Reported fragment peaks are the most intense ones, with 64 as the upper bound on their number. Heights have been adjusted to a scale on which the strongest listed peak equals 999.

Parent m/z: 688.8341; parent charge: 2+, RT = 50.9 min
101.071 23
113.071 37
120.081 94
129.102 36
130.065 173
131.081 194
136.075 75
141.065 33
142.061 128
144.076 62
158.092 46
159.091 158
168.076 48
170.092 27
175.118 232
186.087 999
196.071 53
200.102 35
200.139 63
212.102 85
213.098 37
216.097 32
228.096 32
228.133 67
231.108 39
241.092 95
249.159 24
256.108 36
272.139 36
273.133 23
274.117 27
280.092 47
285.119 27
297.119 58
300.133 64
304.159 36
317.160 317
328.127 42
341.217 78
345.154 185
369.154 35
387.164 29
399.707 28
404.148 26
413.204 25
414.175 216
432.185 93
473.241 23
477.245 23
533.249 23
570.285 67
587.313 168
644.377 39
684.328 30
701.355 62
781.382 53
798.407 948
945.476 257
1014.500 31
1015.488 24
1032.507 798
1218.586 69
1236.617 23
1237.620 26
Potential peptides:
1) [+57.0215]-TWSFPNPSVER | 70%
Peak assignments:
120.08,imm. F
131.08,a1
158.09,y1-NH3
159.09,imm. W
175.12,y1
212.10,int. PN
256.11,int. WS-H2O
274.12,int. WS
304.16,y2
317.16,a2
345.15,b2
399.71,y7^2
413.20,int. PSVE
414.18,b3-H2O
432.19,b3
473.24,y8^2
570.29,y5-NH3
587.31,y5
684.33,y6-NH3
701.36,y6
781.38,y7-NH3
798.41,y7
945.48,y8
1014.50,y9-H2O
1015.49,y9-NH3
1032.51,y9
1218.59,y10

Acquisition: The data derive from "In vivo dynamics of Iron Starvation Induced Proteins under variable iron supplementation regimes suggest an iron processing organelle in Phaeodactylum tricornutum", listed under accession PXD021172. Sample origin: Phaeodactylum tricornutum. The sample: material: cells. The protease here was trypsin. These spectra were measured on Q Exactive Plus.